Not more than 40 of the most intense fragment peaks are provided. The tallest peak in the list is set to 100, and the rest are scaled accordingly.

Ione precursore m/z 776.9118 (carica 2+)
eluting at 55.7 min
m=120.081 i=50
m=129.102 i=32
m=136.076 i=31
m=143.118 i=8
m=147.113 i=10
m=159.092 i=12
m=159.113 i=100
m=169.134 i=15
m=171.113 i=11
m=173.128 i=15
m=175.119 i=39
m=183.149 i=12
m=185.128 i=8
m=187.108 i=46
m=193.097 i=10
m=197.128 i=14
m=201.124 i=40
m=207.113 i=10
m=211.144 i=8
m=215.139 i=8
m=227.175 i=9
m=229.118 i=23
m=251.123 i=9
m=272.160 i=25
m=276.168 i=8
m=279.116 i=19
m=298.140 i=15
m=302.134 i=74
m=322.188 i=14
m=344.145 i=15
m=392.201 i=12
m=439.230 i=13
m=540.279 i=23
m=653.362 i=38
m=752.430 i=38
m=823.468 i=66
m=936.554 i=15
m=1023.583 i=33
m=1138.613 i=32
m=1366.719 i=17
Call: SVDLDSLAVLTYTR (firm, 99%)
Theoretical neutral mass: 1551.8144 Da | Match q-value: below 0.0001 | Protein: Metaxin-1 (Mtx1, P47802) | Taxon: Mus musculus | Specificity: one end was not made by the enzyme | Residues the ladder does not order: S1-V2
Annotated peaks:
175.119: y1 +R
276.168: y2 +T
439.230: y3 +Y
540.279: y4 +T
653.362: y5 +L
752.430: y6 +V
823.468: y7 +A
936.554: y8 +L
1023.583: y9 +S
1138.613: y10 +D
1366.719: y12 +DL
187.108: b2 +SV
302.134: b3 +D
159.113: a2
143.118: internal AV-CO
171.113: internal AV
173.128: internal SL-CO
185.128: internal LA
197.128: internal LT-H2O
201.124: internal SL
215.139: internal LT
229.118: internal DL
272.160: internal SLA
344.145: internal DLD
136.076: imm. Y

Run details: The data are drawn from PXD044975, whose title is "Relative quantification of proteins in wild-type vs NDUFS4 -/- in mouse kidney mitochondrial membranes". Sample origin: Mus musculus. The sample: material: kidney mitochondrial membranes; genotype: wild type; health: healthy; time: age 4-5 weeks. The peptides result from digestion with trypsin. Instrument: Q Exactive HF; fragmentation: HCD.